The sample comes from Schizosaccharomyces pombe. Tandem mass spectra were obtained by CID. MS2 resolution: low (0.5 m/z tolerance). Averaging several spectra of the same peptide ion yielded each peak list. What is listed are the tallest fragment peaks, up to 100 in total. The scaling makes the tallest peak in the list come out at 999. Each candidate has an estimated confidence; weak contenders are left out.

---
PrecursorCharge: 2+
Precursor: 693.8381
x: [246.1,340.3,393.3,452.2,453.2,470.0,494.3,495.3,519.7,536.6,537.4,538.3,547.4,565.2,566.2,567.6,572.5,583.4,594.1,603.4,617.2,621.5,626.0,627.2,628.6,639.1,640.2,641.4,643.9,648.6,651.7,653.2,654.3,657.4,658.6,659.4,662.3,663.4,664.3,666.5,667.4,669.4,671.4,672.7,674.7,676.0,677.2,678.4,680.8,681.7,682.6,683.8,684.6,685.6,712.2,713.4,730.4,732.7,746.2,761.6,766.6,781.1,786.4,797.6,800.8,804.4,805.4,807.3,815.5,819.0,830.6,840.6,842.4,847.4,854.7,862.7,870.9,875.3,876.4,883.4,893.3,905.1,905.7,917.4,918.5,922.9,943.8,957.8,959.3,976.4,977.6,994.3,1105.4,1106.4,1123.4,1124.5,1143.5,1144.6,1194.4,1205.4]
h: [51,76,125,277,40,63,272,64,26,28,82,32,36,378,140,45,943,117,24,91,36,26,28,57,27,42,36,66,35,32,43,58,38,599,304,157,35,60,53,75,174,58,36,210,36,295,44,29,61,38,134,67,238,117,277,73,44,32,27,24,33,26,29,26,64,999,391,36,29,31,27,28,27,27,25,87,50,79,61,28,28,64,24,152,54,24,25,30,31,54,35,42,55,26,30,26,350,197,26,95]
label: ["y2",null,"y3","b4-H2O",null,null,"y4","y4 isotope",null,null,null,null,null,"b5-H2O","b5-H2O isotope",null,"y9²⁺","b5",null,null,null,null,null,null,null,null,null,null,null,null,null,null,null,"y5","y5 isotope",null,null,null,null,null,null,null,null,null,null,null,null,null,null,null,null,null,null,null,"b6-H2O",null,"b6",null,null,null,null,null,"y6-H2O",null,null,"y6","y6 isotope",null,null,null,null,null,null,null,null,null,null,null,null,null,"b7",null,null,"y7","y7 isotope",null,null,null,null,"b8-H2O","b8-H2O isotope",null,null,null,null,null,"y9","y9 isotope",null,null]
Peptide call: ENPEIFYTFAR
Match probability: 99%
Runners-up: none close
Elemental formula: C65H91N15O19; Monoisotopic mass: 1385.6616 Da; Matched intensity: 58%; Bonds covered: 7 of 10; Source protein: NAD-dependent histone deacetylase sir2 (sir2, O94640); Position in protein: 205-215; Species: Schizosaccharomyces pombe